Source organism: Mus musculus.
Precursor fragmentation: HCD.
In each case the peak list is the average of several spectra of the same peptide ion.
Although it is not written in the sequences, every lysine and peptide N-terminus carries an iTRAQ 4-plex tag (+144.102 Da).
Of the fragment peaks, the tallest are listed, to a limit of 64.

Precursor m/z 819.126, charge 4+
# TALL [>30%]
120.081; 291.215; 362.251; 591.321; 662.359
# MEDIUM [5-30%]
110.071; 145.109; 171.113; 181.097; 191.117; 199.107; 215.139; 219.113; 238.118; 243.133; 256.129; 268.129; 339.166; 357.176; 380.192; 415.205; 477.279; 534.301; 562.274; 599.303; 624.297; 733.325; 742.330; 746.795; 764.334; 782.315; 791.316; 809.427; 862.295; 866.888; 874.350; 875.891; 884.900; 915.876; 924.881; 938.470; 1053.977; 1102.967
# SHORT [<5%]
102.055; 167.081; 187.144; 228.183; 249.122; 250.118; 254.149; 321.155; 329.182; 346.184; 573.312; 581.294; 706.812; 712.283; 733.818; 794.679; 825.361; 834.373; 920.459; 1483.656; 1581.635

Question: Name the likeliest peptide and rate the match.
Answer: SNS[+79.9663]FSDEREFSAPSTPTGTLEFAGGDAK
ID confidence: 0.85
Other contenders: SNSFS[+79.9663]DEREFSAPSTPTGTLEFAGGDAK 0.05; S[+79.9663]NSFSDEREFSAPSTPTGTLEFAGGDAK 0.05
The site of the modification is ambiguous.

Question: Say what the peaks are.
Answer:
| m/z | ion |
|---|---|
| 102.055 | imm E |
| 120.081 | imm F |
| 145.109 | tag ion |
| 171.113 | internal-TP-CO |
| 181.097 | internal-TP-H2O |
| 187.144 | internal-TL-CO |
| 191.117 | internal-FA-CO |
| 199.107 | internal-TP |
| 215.139 | internal-TL |
| 219.113 | internal-FA |
| 238.118 | internal-SAP-H2O |
| 243.133 | internal-LE |
| 256.129 | internal-SAP |
| 291.215 | y1 |
| 346.184 | b2 |
| 357.176 | internal-APST |
| 362.251 | y2 |
| 415.205 | b3-H3PO4 |
| 477.279 | y3 |
| 534.301 | y4 |
| 562.274 | b4-H3PO4 |
| 573.312 | y5-H2O |
| 591.321 | y5 |
| 599.303 | internal-PTGTLE |
| 662.359 | y6 |
| 706.812 | b11-H3PO4²⁺ |
| 712.283 | b10²⁺ |
| 742.330 | b12-H3PO4²⁺ |
| 746.795 | b11-H2O²⁺ |
| 764.334 | b6-H3PO4 |
| 782.315 | b12-H2O²⁺ |
| 791.316 | b12²⁺ |
| 809.427 | y7 |
| 834.373 | b14-H3PO4²⁺ |
| 874.350 | b14-H2O²⁺ |
| 884.900 | b15-H3PO4²⁺ |
| 920.459 | y8-H2O |
| 924.881 | b15-H2O²⁺ |
| 938.470 | y8 |
| 1102.967 | b19-H2O²⁺ |
| 1483.656 | b12-H3PO4 |
| 1581.635 | b12 |